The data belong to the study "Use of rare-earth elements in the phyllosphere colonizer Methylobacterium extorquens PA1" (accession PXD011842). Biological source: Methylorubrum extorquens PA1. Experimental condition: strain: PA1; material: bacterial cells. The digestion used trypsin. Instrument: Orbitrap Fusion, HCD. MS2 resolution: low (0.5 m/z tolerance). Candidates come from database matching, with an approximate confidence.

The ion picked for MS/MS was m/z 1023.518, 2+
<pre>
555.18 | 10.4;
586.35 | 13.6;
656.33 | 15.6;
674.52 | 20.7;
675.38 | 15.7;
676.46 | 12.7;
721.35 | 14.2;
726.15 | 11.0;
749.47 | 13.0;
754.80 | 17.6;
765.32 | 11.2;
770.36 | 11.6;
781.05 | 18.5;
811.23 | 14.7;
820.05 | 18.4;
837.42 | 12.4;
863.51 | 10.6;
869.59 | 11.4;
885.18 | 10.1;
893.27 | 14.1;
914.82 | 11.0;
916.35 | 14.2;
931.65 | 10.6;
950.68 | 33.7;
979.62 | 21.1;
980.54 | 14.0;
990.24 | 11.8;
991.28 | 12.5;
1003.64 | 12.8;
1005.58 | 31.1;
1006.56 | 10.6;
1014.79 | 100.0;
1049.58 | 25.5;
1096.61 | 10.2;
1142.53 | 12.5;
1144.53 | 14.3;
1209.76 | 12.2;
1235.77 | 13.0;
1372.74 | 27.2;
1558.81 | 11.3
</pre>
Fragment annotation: 656.33 is b5-H2O or y6-H2O, 674.52 is y6 or b5, 811.23 is b6, 837.42 is y7, 950.68 is y8, 979.62 is b8-H2O, 1014.79 is parent-H2O++, 1049.58 is y9, 1096.61 is b9, 1209.76 is b10, 1235.77 is y11, 1372.74 is y12 or b11, 1558.81 is y13
Possible sequences:
1. EKTEWHSVVIYNDNLAK: 0.99
Modifications: none
Elemental formula: C92H140N24O29
Calculated mass: 2045.0218 Da
Intensity explained: 46%
Backbone bonds with an ion: 5 of 16
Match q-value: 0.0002
Observed mass: 2045.021 Da
Stretches of unproven order: E1-E4, W5-H6, S7-V8, Y11-K17